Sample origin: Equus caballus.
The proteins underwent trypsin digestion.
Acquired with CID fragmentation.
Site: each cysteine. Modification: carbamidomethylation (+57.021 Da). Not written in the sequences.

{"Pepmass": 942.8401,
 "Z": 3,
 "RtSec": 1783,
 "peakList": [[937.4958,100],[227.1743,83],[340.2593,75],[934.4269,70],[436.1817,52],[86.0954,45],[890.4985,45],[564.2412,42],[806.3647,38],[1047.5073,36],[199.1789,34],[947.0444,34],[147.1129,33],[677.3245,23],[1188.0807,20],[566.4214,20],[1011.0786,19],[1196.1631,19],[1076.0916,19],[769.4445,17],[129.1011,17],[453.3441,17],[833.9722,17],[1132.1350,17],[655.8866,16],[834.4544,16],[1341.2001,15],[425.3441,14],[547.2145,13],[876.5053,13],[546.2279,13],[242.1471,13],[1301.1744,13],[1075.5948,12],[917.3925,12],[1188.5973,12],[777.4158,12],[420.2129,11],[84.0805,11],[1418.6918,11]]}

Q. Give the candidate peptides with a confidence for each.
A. {"LLLLLQDKDKEVEELLQEIQCEK": 0.99}

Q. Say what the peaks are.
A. {"147.1129": "y1+", "436.1817": "y3+", "564.2412": "y4+", "677.3245": "y5+", "806.3647": "y6+", "934.4269": "y7+", "1047.5073": "y8+", "1418.6918": "y11+", "227.1743": "b2+", "340.2593": "b3+", "453.3441": "b4+", "566.4214": "b5+", "769.4445": "b13++", "833.9722": "b14++", "890.4985": "b15++", "947.0444": "b16++", "1011.0786": "b17++", "1075.5948": "b18++", "1132.1350": "b19++", "1196.1631": "b20++", "129.1011": "y1-H2O+", "546.2279": "y4-H2O+", "547.2145": "y4-NH3+", "917.3925": "y7-NH3+", "199.1789": "a2+", "425.3441": "a4+", "242.1471": "int(LQ)", "84.0805": "imm(K-NH3)", "86.0954": "imm(L/I)", "1076.0916": "b18++ isotope"}

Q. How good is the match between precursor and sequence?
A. theoretical_mz=942.8438; error=-3.9 ppm.

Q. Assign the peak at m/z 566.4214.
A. m/z 566.4214 is b5+: the first 5 residues (LLLLL), charge 1+.